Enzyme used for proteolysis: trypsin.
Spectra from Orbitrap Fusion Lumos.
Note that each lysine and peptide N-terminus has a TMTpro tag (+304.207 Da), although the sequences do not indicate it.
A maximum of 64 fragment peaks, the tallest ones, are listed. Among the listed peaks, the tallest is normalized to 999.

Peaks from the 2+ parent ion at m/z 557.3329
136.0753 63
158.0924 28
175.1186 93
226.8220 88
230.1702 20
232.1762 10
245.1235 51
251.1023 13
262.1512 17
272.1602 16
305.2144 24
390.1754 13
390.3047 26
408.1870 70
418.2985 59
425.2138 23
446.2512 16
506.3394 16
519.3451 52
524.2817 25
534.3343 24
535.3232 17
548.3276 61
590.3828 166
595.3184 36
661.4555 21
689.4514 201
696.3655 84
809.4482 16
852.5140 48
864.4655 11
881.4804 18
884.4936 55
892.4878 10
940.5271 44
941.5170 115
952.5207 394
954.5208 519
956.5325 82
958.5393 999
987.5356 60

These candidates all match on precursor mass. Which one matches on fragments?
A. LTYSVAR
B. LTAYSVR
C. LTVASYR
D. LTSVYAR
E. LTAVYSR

Option: E; peptide: LTAVYSR. Totals of matched b and y ions: 5 for A, 7 for B, 7 for C, 5 for D and 11 for E.

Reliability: 99%
Annotation: immonium Y at 136.0753; y1-NH3+ at 158.0924; y1+ at 175.1186; y2-NH3+ at 245.1235; y2+ at 262.1512; internal TAV at 272.1602; tag ion at 305.2144; a1+ at 390.3047; y3-NH3+ at 408.1870; b1+ at 418.2985; y3+ at 425.2138; b2+ at 519.3451; y4+ at 524.2817; precursor-H2O++ at 548.3276; b3+ at 590.3828; y5+ at 595.3184; a4+ at 661.4555; b4+ at 689.4514; y6+ at 696.3655; b5+ at 852.5140